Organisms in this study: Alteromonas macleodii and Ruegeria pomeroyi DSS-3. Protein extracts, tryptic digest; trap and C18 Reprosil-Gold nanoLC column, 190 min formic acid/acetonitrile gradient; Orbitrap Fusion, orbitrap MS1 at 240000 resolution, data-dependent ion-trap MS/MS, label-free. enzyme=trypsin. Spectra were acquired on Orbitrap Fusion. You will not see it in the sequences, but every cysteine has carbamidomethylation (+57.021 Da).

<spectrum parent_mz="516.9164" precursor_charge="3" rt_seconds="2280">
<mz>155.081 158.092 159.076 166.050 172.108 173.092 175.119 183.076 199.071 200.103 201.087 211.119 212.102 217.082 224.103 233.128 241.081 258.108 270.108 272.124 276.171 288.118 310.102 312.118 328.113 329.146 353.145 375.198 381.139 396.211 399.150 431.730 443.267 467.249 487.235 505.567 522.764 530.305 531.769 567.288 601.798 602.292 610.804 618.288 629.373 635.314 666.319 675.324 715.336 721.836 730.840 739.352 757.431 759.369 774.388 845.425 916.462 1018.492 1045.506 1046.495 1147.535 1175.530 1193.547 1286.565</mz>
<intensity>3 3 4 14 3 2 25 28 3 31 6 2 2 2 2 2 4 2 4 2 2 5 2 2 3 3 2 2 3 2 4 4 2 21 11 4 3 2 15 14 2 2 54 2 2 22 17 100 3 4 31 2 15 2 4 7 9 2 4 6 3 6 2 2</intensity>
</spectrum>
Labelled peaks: y1 = 175.119 | y3 = 375.198 | y5 = 635.314 | y6(2+) = 396.211 | y7(2+) = 431.730 | y8(2+) = 467.249 | y9(2+) = 531.769 | y10(2+) = 567.288 | y11(2+) = 610.804 | y12(2+) = 675.324 | y13(2+) = 739.352 | b2 = 200.103 | b3 = 329.146 | y1-NH3 = 158.092 | y5-NH3 = 618.288 | y6-NH3 = 774.388 | y7-NH3 = 845.425 | y8-NH3 = 916.462 | y9-NH3 = 1045.506 | y9-H2O(2+) = 522.764 | y11-H2O(2+) = 601.798 | y11-NH3(2+) = 602.292 | y12-H2O(2+) = 666.319 | y13-NH3(2+) = 730.840 | b2-NH3 = 183.076 | b3-NH3 = 312.118 | b4-NH3 = 399.150 | a2 = 172.108 | SA internal = 159.076 | AE-CO internal = 173.092 | ES-H2O internal = 199.071 | AE internal = 201.087 | ES internal = 217.082 | QE internal = 258.108 | ESA-H2O internal = 270.108 | AEA internal = 272.124 | ESA internal = 288.118
Putative peptide: AQESAEAARPYAER
ID confidence: 99%
Modified residues: none; Elemental formula: C64H101N21O24; Theoretical neutral mass: 1547.7328 Da; Mass error: -3.5 ppm; Share of listed intensity explained: 81%; Backbone bonds with an ion: 11 of 13; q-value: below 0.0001; From protein: ATP synthase gamma chain (atpG, Q5LNP0); Position in protein: 35-48; Protein's organism: Ruegeria pomeroyi; Order not fixed by the main ion series: P10-Y11, A12-E13